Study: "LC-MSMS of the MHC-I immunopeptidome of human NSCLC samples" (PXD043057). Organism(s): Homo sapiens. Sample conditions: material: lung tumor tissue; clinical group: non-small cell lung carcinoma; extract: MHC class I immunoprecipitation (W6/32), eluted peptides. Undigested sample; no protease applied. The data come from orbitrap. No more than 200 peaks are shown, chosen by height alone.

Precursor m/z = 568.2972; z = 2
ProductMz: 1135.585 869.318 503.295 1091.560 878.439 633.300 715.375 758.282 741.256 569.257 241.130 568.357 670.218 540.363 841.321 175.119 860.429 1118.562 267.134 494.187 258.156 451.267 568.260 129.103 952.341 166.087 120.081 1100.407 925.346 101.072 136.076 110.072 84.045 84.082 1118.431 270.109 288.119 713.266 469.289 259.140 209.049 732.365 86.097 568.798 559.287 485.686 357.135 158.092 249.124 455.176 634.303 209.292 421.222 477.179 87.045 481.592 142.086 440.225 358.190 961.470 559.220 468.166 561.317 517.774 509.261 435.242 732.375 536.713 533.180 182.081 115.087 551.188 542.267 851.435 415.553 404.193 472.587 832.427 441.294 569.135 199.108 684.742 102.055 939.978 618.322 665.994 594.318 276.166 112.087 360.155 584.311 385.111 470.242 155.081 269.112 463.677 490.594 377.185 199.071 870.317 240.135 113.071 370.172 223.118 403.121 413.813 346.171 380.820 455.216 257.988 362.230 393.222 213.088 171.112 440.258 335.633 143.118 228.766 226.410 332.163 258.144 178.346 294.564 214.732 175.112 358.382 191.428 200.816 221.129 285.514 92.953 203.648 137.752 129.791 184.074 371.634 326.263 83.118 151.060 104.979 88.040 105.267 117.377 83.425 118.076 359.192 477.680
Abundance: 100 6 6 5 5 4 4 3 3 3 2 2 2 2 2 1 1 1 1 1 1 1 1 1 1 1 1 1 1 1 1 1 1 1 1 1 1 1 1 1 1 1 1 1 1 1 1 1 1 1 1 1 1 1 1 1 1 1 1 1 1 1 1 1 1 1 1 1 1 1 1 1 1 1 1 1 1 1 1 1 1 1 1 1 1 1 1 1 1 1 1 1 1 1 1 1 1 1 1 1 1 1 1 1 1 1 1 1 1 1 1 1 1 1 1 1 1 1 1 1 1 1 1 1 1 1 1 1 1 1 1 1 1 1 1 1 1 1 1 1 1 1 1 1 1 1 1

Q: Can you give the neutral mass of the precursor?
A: Computed: 1134.580 Da. Method: (m/z − 1.00728) × 2.

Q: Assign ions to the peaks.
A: Q-NH3 immonium 84.05, D immonium 88.04, Q immonium 101.07, R-NH3 immonium 112.09, Y immonium 136.08, y1-NH3 158.09, y1 175.12, b2-NH3 241.13, b2 258.16, y2-NH3 259.14, y2 276.17, y6²⁺ 358.19, a3 393.22, b3-NH3 404.19, b3 421.22, y4 503.30, y8-NH3²⁺ 509.26, y8²⁺ 517.77, parent-H2O²⁺ 559.29, y5 618.32, b5 633.30, b5 M+1 634.30, y6 715.38, b6 732.37, a7 832.43, b7 860.43, y7 878.44, b8 961.47, parent 1135.59

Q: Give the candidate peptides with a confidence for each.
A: TRYPDVQTR 99%